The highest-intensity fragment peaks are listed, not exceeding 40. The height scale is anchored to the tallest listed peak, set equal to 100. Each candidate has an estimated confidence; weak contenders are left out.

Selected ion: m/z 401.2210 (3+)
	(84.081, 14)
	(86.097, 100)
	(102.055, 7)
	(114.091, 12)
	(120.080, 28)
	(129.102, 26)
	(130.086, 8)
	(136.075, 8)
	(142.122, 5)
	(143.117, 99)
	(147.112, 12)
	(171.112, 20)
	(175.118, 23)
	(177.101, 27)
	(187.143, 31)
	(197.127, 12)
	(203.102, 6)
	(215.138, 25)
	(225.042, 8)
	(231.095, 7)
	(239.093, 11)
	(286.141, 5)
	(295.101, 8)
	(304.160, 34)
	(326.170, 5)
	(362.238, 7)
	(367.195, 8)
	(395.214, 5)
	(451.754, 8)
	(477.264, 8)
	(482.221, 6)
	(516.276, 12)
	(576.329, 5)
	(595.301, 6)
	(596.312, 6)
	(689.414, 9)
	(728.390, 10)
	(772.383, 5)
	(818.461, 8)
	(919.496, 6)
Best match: GLEITLRDER, firm, 99%
Modified residues: none
Formula: C50H88N16O18
Calculated monoisotopic mass: 1200.6463 Da
Precursor error: -4.2 ppm
Cleavages seen: 5 of 9
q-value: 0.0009
Species: Nitrospira moscoviensis
Residues whose order the peaks leave open: G1-L2, T5-D8
Matched peaks:
mz,ion
86.10,imm(L/I)
102.06,imm(E)
143.12,a2
171.11,b2
175.12,y1
187.14,internal-IT-CO
197.13,internal-IT-H2O
215.14,internal-IT
304.16,y2
395.21,y6^2
451.75,y7^2
516.28,y8^2
Likely interfering peptide: AVLTELVDSKK [z=3] - y1 147.11, y3 362.24, y4 477.26, y5 576.33, y6 689.41, y7 818.46

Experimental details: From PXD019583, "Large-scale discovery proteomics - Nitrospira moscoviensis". Sample source (organism): Nitrospira moscoviensis. Sample conditions: run type: fraction series; strain: M-1; genome: NZ_CP011801.1; material: cells; medium: NOB mineral salts medium with nitrite; setting: membrane bioreactor, steady state; extract: soluble protein fraction, high pH reversed-phase fractionated; fraction: high pH fraction 3. Digested with trypsin. MS used: Q Exactive.